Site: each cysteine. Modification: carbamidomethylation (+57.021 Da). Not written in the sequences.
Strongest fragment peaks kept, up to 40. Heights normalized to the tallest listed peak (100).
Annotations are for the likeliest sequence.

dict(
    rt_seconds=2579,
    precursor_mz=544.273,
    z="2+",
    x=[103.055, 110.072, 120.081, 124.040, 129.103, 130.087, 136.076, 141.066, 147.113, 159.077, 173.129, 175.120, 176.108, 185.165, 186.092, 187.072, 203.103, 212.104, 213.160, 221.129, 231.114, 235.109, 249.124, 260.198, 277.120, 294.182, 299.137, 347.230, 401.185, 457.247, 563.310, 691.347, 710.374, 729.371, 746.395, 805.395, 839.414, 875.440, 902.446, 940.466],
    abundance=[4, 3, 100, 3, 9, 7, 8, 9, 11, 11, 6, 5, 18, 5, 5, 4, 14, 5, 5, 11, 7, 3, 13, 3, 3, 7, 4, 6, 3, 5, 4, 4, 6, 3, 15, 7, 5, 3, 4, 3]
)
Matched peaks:
ion	m/z
y1	147.113
y2	260.198
y3	347.230
y5	563.310
y6	710.374
y7	839.414
y8	940.466
b2	249.124
y1-H2O	129.103
y1-NH3	130.087
b2-H2O	231.114
a2	221.129
int FS	235.109
int EF	277.120
Imm-F	120.081
First choice: FTEFSESLK - 99%
Monoisotopic mass: 1086.5233 Da
From protein: TPM domain-containing protein (HMPREF9195_02070, A0AA87NPD9)
Position in protein: 86-94
Order not shown by the fragments: S5-E6
Probably co-isolated: GEPNSFYFK, charge 2, m/z 544.76; its peaks: b2 187.072, y2 294.182, y3 457.247, y5 691.347, y6 805.395, y7 902.446

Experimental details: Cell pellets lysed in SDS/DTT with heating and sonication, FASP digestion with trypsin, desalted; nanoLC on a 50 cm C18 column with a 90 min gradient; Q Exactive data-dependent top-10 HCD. The sample: organism: Treponema sp. T19; material: cell pellet. Proteolytic enzyme: trypsin. Acquisition instrument: Q Exactive.